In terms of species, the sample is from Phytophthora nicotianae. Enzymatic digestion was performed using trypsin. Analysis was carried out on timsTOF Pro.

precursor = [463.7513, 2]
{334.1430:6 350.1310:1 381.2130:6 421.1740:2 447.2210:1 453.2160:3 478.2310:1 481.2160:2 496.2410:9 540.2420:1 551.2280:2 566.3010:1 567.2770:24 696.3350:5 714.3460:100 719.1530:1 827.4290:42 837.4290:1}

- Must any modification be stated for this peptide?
  None.

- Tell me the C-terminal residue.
  K (lysine).

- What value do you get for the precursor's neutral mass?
  925.488 Da, the result of (m/z minus 1.00728) times 2.

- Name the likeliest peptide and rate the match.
  VLFADFSK (99%)

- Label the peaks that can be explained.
  y6 at 714.3460, y7 at 827.4290, y5 at 567.2770, y4 at 496.2410, y3 at 381.2130, y6-H2O at 696.3350, internal ADFS at 421.1740, y4-H2O at 478.2310, internal LFAD at 447.2210